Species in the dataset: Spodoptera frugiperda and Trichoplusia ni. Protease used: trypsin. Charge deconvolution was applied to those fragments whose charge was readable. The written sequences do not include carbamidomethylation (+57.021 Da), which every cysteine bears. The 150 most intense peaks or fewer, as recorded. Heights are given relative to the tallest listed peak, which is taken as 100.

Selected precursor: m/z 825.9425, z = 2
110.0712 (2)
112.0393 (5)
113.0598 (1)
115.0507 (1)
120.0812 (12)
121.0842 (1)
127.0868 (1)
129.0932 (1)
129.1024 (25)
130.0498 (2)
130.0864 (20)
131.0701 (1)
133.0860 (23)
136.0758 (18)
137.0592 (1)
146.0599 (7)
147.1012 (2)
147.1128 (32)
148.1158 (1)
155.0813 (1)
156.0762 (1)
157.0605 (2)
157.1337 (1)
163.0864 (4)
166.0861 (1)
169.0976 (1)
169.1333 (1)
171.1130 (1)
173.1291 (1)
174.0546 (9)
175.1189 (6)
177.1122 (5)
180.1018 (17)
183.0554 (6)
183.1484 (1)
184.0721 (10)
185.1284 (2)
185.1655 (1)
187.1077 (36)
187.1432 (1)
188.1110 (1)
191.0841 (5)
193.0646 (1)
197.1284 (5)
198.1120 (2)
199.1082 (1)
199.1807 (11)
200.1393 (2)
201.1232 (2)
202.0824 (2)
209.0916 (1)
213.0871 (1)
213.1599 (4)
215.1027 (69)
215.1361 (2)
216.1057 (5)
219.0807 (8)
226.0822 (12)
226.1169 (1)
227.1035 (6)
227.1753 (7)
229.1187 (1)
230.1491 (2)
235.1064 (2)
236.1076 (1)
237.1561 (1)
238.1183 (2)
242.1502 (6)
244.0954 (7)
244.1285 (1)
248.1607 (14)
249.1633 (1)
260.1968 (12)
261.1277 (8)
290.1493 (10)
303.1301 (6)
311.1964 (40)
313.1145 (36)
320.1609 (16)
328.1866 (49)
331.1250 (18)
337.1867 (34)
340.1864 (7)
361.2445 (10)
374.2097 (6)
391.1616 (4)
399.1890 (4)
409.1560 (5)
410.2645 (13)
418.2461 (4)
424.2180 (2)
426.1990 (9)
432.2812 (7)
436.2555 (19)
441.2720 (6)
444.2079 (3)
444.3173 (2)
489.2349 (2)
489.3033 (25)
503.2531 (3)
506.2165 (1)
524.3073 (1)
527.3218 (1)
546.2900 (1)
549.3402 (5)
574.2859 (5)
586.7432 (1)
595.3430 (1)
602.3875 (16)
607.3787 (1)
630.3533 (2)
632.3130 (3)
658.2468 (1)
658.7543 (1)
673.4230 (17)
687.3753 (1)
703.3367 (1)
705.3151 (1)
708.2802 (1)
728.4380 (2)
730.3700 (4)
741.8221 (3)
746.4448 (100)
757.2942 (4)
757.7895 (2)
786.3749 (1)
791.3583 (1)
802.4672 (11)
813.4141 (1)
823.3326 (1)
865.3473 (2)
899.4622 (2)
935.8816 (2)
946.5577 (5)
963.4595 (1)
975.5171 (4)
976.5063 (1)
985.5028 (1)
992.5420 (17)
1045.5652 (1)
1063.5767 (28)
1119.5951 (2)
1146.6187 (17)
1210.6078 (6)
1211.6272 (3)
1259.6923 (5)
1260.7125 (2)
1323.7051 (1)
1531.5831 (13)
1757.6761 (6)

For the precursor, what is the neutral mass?
1649.870 Da = 2 × (m/z − 1.00728).

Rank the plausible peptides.
DVLLM(+15.99)AW(+3.99)EALGALTK
Est. probability: 90%

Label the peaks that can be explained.
215.1027 (b2), 328.1866 (b3), 187.1077 (a2), 147.1128 (y1), 1063.5767 (y10), 489.3033 (y5), 129.1024 (y1-H2O), 130.0864 (y1-NH3), 992.5420 (y9), 1146.6187 (y11-CH4SO), 673.4230 (y7), 602.3875 (y6), 248.1607 (y2), 802.4672 (y8), 361.2445 (y3), 432.2812 (y4), 441.2720 (b4), 242.1502 (int ALG), 1210.6078 (y11), 374.2097 (int LLM(+15.99)), 216.1057 (b2 iso1), 1259.6923 (y12-CH4SO), 409.1560 (int M(+15.99)AW(+3.99)), 391.1616 (int AW(+3.99)E), 975.5171 (y9-NH3), 230.1491 (y2-H2O), 595.3430 (b6-CH4SO), 524.3073 (b5-CH4SO), 1045.5652 (y10-H2O), 148.1158 (y1 iso1), 1323.7051 (y12), 249.1633 (y2 iso1), 985.5028 (b9-CH4SO), 188.1110 (a2 iso1)

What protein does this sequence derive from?
LOW QUALITY PROTEIN: eIF-2-alpha kinase activator GCN1 (LOC118266886, A0A9R0EI93, Spodoptera frugiperda), residues 2201 to 2215; it is shared, with other genes numbering 1.

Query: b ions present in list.
b2, b3 and b4.

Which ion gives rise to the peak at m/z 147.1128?
That's y1 at m/z 147.1128, in other words the last residue (K), charge 1+.